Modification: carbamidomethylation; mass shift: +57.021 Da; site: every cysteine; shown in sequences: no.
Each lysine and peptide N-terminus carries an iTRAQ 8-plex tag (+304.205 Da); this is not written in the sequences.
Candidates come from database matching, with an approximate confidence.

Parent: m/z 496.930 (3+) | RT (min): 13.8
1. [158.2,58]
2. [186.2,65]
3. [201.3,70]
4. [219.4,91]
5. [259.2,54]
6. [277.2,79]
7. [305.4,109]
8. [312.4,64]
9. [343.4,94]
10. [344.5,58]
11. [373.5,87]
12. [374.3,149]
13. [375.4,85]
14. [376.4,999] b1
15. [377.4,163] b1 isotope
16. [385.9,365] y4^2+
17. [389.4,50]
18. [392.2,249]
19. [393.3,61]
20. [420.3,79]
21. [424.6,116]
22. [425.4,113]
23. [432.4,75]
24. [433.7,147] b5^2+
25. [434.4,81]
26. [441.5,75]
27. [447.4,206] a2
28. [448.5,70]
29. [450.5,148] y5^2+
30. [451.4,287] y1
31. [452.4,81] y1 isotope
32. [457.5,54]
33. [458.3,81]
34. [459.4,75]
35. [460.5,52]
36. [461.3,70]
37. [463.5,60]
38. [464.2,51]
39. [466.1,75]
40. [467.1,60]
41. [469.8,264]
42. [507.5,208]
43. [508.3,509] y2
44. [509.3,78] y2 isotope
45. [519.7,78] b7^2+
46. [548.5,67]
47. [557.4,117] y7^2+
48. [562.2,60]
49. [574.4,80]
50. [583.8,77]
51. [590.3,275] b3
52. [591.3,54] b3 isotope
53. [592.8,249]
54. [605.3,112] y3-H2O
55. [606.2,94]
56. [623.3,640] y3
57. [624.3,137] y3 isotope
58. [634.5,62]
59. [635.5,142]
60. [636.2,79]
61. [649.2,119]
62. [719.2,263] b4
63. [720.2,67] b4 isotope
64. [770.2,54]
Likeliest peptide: AVDEM[+15.9949]N[+0.9840]GK
Posterior probability: 0.99
Modified residues: oxidation on M5 and deamidation on N6
Share of listed intensity explained: 53%
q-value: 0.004

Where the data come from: The sample under study is from Rattus rattus. Conditions of this sample: material: INS-1E insulinoma cells; strain: INS-1E. The sample was digested using trypsin. These are CID spectra acquired on LTQ Orbitrap Velos. The fragment scans are low resolution (about ±0.5 m/z).